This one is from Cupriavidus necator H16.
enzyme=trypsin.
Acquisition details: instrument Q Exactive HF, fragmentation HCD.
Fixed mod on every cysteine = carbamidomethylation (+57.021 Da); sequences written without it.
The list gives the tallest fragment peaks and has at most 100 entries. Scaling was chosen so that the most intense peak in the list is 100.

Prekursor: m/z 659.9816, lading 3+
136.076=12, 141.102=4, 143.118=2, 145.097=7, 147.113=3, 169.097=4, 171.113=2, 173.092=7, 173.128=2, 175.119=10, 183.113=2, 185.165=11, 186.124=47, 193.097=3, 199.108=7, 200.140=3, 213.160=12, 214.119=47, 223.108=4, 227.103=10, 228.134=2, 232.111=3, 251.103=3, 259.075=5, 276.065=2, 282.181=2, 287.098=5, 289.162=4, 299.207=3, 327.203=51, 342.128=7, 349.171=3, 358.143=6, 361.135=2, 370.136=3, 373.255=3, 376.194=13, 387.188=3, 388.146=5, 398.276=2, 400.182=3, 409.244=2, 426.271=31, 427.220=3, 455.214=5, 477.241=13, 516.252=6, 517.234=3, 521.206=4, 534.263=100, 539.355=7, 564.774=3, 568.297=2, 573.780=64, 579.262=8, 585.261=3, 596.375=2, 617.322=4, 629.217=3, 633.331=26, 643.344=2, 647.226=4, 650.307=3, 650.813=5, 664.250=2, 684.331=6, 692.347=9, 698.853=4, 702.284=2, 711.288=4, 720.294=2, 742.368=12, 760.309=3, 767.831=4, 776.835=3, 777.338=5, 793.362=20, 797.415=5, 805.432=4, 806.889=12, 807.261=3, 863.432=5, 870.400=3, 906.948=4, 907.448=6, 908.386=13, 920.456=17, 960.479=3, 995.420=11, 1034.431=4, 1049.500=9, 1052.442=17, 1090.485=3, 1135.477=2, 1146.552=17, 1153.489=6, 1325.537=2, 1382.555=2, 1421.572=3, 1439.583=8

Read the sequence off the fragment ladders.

Precursor neutral mass is 1976.923 Da (m/z 659.9816, charge state 3+).

In the y series, reading runs from the C-terminus and begins at water plus a proton (19.018):
y1 175.119: +156.101 = R
y2 289.162: +114.043 = N
y3 376.194: +87.032 = S
y4 477.241: +101.047 = T
y5 534.263: +57.022 = G
y6 633.331: +99.068 = V
y7 793.362: +160.031 = C(+57.02)
y8 908.386: +115.024 = D
y9 995.420: +87.034 = S
y10 1052.442: +57.022 = G
y11 1153.489: +101.047 = T
y13 1325.537: +172.048 = a gap that fits D + G (order open)
y14 1382.555: +57.018 = G
y15 1439.583: +57.028 = G
Last y ion to MH+: 538.35 = a stretch that the mass alone does not identify

In the b series, reading runs from the N-terminus and begins at a proton (1.007):
b2 214.119: +213.112 = a gap that fits G + R, or N + V (order open)
b3 327.203: +113.084 = L/I
b4 426.271: +99.068 = V
b5 539.355: +113.084 = L/I
b6 596.375: +57.020 = G

Together the steps give [gap 213.112]LVLGG[gap 172.048]TGSDCVGTSNR, with each open stretch written as its mass. Each L may be isoleucine.

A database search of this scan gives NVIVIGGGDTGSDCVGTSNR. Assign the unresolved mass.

NV weighs 213.111, for the gap of 213.112.
GD weighs 172.048, for the gap of 172.048.
The peptide's calculated mass is 1976.922 Da.

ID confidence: high
Fragment assignments:
y5	534.263
b3	327.203
b2	214.119
a2	186.124
b4	426.271
y6	633.331
y7	793.362
y10	1052.442
y3	376.194
y4	477.241
y8	908.386
VI internal	213.160
VI-CO internal	185.165
y9	995.420
y1	175.119
y15	1439.583
b5	539.355
y11	1153.489
y5-H2O	516.252
GGGD internal	287.098
y16++ isotope	777.338
y15-H2O++	711.288
y10-H2O	1034.431
y2	289.162
y16-H2O++	767.831
y16++	776.835
a3	299.207
y5-NH3	517.234
y15-H2O	1421.572
IGG internal	228.134
DC internal	276.065
y11-H2O	1135.477
y15++	720.294
DTGS internal	361.135
b6	596.375
a4	398.276
IG internal	171.113
y13	1325.537
y14	1382.555
IG-CO internal	143.118
b4-NH3	409.244